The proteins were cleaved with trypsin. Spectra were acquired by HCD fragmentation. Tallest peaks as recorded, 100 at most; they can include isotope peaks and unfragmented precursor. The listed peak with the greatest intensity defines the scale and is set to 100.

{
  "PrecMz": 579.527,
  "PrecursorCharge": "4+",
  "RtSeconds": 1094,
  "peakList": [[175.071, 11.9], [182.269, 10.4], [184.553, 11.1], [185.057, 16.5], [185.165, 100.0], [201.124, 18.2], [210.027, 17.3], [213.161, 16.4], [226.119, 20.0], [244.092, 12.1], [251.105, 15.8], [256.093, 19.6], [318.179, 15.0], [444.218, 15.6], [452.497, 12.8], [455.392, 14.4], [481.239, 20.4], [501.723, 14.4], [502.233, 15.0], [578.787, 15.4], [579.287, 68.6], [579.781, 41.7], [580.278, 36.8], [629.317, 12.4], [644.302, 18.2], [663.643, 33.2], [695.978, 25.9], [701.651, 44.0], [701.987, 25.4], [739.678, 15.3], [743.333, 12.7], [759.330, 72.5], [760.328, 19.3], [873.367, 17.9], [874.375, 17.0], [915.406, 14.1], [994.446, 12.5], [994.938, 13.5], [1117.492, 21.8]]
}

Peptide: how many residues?
Residues: 20.

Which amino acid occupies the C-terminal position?
K, lysine.

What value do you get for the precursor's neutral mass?
M = (m/z − 1.00728) × 4 = 2314.079 Da.

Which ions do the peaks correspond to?
185.165 a2 | 759.330 y6 | 701.651 y18+++ | 701.987 y18+++ iso1 | 1117.492 y9 | 481.239 y4 | 760.328 y6 iso1 | 644.302 y5 | 213.161 b2 | 444.218 y7++ | 318.179 y3 | 501.723 y8++ | 915.406 y15++ | 994.446 y17++ | 244.092 int. NE

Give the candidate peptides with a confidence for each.
VLDSANNKNEIDDKDYYGNK
P(correct): 0.99

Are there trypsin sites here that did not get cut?
Yes: after K8 and K14 (2 in all).

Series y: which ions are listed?
y3, y4, y5, y6, y7, y8, y9, y15, y17 and y18.

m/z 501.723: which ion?
The ion y8++ gives the peak at m/z 501.723; it corresponds to the last 8 residues (DKDYYGNK), charge 2+.

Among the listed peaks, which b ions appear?
b2.